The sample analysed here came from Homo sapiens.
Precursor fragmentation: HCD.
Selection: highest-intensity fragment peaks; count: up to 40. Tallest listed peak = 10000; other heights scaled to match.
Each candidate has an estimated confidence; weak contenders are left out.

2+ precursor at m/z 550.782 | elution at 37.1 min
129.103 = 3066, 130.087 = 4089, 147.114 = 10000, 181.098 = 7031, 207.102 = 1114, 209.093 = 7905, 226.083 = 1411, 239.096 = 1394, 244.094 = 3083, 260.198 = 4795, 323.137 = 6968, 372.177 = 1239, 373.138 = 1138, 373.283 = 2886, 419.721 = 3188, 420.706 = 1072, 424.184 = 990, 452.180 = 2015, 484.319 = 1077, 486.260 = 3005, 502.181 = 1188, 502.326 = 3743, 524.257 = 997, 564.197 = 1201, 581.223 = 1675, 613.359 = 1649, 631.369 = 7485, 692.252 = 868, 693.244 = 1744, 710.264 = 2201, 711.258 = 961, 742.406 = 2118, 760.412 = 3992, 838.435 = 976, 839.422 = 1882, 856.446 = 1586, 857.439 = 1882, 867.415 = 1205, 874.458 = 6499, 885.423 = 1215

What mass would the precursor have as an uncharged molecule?
M = (m/z − 1.00728) × 2 = 1099.549 Da.

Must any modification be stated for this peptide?
The answer is no.

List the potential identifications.
EPNEEELIK [high]

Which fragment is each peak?
147.114 (y1) | 260.198 (y2) | 373.283 (y3) | 502.326 (y4) | 631.369 (y5) | 760.412 (y6) | 874.458 (y7) | 486.260 (y8 2+) | 129.103 (y1-H2O) | 130.087 (y1-NH3) | 484.319 (y4-H2O) | 613.359 (y5-H2O) | 742.406 (y6-H2O) | 856.446 (y7-H2O) | 209.093 (b2-H2O) | 323.137 (b3-H2O) | 452.180 (b4-H2O) | 581.223 (b5-H2O) | 710.264 (b6-H2O) | 711.258 (b6-NH3) | 226.083 (NE-H2O internal) | 244.094 (NE internal) | 372.177 (EEL internal) | 373.138 (NEE internal) | 502.181 (NEEE internal)

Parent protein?
Flap endonuclease 1 (FEN1, P39748), residues 300 to 308.

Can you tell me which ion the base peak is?
The identity of the m/z 147.114 peak is y1: the last residue (K), charge 1+.

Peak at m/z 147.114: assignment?
The ion at m/z 147.114 is y1, corresponding to the last residue (K), charge 1+.

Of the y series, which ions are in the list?
y1, y2, y3, y4, y5, y6, y7 and y8.